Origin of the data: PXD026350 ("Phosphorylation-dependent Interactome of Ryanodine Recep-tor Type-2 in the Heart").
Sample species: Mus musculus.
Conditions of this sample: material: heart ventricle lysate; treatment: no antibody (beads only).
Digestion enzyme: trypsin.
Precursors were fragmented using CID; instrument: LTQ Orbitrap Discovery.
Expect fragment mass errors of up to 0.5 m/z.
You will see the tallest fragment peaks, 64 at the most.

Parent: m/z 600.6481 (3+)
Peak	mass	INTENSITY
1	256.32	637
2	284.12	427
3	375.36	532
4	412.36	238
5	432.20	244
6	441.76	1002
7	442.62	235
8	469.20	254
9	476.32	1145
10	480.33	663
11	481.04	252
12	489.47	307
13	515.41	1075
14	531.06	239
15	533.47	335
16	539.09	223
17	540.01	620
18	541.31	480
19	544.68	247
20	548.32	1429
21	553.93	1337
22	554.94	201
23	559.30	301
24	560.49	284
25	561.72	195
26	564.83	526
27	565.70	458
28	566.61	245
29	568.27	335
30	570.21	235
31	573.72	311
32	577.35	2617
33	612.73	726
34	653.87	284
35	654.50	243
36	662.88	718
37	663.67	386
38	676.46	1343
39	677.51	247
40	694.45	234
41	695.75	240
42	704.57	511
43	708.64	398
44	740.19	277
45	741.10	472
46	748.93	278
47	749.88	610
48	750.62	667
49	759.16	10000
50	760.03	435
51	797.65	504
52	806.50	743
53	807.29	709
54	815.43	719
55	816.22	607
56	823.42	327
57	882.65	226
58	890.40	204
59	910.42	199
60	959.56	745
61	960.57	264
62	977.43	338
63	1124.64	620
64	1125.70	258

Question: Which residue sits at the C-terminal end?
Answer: R (arginine).

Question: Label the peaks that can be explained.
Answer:
- y3, 375.36
- y4, 476.32
- y5, 577.35
- y6, 676.46
- y7, 823.42
- y7²⁺, 412.36
- y8, 910.42
- y13²⁺, 759.16
- y14²⁺, 815.43
- b8²⁺, 489.47
- b9, 1124.64
- b11²⁺, 662.88
- b13²⁺, 748.93
- y5-H2O, 559.30
- b8-H2O, 959.56
- b9-H2O²⁺, 553.93
- a2, 256.32
- y6+i, 677.51
- b9+i, 1125.70

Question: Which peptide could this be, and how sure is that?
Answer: (+57.02)-ILTERGYSFVTTAER
How sure: 85%

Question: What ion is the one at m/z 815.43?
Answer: m/z 815.43 = y14²⁺; the last 14 residues (LTERGYSFVTTAER), charge 2+.

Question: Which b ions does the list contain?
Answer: b8, b9, b11 and b13.

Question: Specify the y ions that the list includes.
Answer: y3, y4, y5, y6, y7, y8, y13 and y14.

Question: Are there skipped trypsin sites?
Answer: It contains 1, located after R5.